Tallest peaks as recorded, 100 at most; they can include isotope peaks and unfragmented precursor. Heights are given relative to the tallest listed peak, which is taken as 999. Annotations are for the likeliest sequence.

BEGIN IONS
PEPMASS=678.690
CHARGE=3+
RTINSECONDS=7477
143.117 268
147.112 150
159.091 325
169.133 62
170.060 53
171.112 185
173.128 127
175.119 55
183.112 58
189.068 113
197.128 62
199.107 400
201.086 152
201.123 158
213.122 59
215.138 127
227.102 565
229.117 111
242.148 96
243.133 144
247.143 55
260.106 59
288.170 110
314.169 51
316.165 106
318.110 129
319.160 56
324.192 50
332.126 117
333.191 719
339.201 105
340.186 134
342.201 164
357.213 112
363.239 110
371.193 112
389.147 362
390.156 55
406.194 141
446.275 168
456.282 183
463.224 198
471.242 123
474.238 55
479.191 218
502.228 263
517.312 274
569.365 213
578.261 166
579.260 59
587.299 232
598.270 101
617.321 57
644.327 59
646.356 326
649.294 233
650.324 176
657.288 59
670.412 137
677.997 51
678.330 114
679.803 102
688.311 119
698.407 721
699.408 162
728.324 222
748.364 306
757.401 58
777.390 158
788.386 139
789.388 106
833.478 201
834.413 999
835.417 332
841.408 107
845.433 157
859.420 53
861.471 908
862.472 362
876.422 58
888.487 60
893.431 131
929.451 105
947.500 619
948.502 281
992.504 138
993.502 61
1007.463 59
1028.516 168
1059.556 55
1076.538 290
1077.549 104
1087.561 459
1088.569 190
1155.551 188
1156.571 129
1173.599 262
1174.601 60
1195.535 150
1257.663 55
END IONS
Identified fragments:
| m/z | ion |
|---|---|
| 143.117 | internal-LG-CO |
| 147.112 | y1 |
| 159.091 | immonium W |
| 171.112 | internal-LG |
| 189.068 | internal-GM |
| 199.107 | internal-PE-CO |
| 201.086 | internal-EA |
| 201.123 | internal-VE-CO |
| 215.138 | internal-LE-CO |
| 227.102 | internal-PE |
| 229.117 | internal-VE |
| 243.133 | internal-LE |
| 314.169 | internal-EAI |
| 316.165 | y2-NH3 |
| 318.110 | internal-GME |
| 324.192 | internal-EVL-H2O |
| 332.126 | internal-MEA |
| 333.191 | y2 |
| 339.201 | b3-H2O |
| 340.186 | b3-NH3 |
| 342.201 | internal-EVL |
| 357.213 | b3 |
| 389.147 | internal-GMEA |
| 406.194 | internal-LEY |
| 446.275 | y3 |
| 456.282 | b4 |
| 471.242 | internal-EVLE |
| 517.312 | y4 |
| 569.365 | b5 |
| 587.299 | y10(2+) |
| 646.356 | y5 |
| 657.288 | internal-PELGME |
| 670.412 | a6 |
| 698.407 | b6 |
| 699.408 | b6 13C |
| 777.390 | y6 |
| 833.478 | a7 |
| 834.413 | y7 |
| 835.417 | y7 13C |
| 861.471 | b7 |
| 862.472 | b7 13C |
| 947.500 | y8 |
| 948.502 | y8 13C |
| 1076.538 | y9 |
| 1077.549 | y9 13C |
| 1087.561 | b9 |
| 1088.569 | b9 13C |
| 1156.571 | y10-NH3 |
| 1173.599 | y10 |
| 1174.601 | y10 13C |
| 1257.663 | b11 |
ID: KVEVLEYPELGMEAIWK
Confidence: 99%
Modifications: none; Calculated monoisotopic mass: 2033.0544 Da; Backbone bonds with an ion: 14 of 16; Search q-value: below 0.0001; Residues the ladder does not order: K1-E3

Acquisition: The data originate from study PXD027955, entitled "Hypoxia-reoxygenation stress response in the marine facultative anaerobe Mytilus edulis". The sample analysed here came from Mytilus edulis. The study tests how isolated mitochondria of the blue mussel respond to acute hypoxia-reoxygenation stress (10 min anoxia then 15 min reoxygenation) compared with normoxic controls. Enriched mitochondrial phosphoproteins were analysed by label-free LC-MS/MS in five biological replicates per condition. Recorded for this sample: material: digestive gland mitochondria; extract: phosphoprotein enrichment; treatment: hypoxia-reoxygenation (10 min anoxia, 15 min reoxygenation). Peptides were produced with trypsin as the protease. MS used: Q Exactive.